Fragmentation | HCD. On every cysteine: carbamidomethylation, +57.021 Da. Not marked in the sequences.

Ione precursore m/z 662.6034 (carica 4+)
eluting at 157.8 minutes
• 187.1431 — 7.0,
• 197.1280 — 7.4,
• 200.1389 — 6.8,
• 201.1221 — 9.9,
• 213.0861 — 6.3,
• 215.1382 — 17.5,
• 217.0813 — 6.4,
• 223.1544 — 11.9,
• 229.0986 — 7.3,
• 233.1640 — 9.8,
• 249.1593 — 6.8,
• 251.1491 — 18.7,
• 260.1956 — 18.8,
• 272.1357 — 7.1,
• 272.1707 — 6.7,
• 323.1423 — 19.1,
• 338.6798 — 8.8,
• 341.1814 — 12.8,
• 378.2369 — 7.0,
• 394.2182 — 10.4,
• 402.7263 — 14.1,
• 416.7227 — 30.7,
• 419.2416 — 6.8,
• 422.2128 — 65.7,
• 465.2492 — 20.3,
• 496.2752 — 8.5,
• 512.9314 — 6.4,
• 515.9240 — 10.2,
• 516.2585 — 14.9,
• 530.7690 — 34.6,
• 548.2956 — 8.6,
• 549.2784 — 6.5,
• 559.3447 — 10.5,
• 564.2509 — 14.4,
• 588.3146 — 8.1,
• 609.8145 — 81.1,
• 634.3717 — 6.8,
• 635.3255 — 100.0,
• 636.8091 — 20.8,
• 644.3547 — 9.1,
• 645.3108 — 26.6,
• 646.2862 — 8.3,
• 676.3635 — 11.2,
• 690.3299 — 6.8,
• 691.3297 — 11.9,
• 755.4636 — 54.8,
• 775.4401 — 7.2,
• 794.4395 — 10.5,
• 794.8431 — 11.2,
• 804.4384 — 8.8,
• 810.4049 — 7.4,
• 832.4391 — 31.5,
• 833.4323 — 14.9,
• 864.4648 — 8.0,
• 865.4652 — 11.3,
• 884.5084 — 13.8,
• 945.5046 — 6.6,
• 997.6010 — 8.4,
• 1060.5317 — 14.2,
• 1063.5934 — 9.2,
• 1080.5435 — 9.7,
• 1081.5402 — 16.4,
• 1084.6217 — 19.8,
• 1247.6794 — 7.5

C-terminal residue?
It is lysine (K).

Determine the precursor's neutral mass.
2646.384 Da [(m/z − 1.00728) × 4].

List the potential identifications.
HLGRPDGVPMPDKYSLEPVAVELK 99%

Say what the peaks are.
  223.1544 a2
  251.1491 b2
  260.1956 y2
  338.6798 b6^2+
  341.1814 internal PDK
  378.2369 y7^2+
  416.7227 b8^2+
  465.2492 b9^2+
  496.2752 internal PVAVE
  530.7690 b10^2+
  559.3447 y5
  636.8091 b12^2+
  755.4636 y7
  794.4395 y14^2+
  832.4391 b8
  884.5084 y8
  1060.5317 b10
  1080.5435 b20^2+
  1084.6217 y10
  1247.6794 y11

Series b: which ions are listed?
b2, b6, b8, b9, b10, b12 and b20.